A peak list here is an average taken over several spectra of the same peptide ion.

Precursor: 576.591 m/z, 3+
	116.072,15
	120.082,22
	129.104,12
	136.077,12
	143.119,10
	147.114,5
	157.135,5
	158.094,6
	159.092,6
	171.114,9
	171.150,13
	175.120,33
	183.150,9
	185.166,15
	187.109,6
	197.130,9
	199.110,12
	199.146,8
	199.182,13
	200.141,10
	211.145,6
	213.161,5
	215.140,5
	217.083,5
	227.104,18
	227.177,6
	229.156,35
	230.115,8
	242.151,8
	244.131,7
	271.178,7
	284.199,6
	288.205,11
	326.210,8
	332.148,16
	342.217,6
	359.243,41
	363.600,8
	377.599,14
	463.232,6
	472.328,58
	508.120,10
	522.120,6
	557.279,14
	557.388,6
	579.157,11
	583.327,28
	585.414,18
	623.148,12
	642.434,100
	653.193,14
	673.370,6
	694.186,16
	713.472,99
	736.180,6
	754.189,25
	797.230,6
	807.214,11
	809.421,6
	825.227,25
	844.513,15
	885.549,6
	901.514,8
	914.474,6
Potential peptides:
#1 MDC[Carbamidomethyl]SSECAMAGLLALR (99%)
Mods: carbamidomethylation on C3
Formula: C68H118N20O24S4
Calculated mass: 1726.7511 Da
Species: Escherichia coli
Order not fixed by the main ion series: M1-A8
Peaks accounted for:
	116.072,15 "?"
	120.082,22 "?"
	129.104,12 "?"
	136.077,12 "?"
	143.119,10 "GL-CO internal"
	147.114,5 "?"
	157.135,5 "?"
	158.094,6 "y1-NH3"
	159.092,6 "?"
	171.114,9 "GL internal"
	171.150,13 "?"
	175.120,33 "y1"
	183.150,9 "?"
	185.166,15 "?"
	187.109,6 "?"
	197.130,9 "?"
	199.110,12 "?"
	199.146,8 "?"
	199.182,13 "LL-CO internal"
	200.141,10 "?"
	211.145,6 "?"
	213.161,5 "?"
	215.140,5 "?"
	217.083,5 "SE internal"
	227.104,18 "?"
	227.177,6 "LL internal"
	229.156,35 "?"
	230.115,8 "?"
	242.151,8 "AGL internal"
	244.131,7 "?"
	271.178,7 "y2-NH3"
	284.199,6 "GLL internal"
	288.205,11 "y2"
	326.210,8 "?"
	332.148,16 "?"
	342.217,6 "y3-NH3"
	359.243,41 "y3"
	363.600,8 "?"
	377.599,14 "?"
	463.232,6 "?"
	472.328,58 "y4"
	508.120,10 "?"
	522.120,6 "?"
	557.279,14 "?"
	557.388,6 "?"
	579.157,11 "?"
	583.327,28 "?"
	585.414,18 "y5"
	623.148,12 "?"
	642.434,100 "y6"
	653.193,14 "?"
	673.370,6 "?"
	694.186,16 "?"
	713.472,99 "y7"
	736.180,6 "?"
	754.189,25 "?"
	797.230,6 "?"
	807.214,11 "?"
	809.421,6 "?"
	825.227,25 "?"
	844.513,15 "y8"
	885.549,6 "?"
	901.514,8 "?"
	914.474,6 "?"

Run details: The sample was taken from Escherichia coli. Fragmentation by HCD.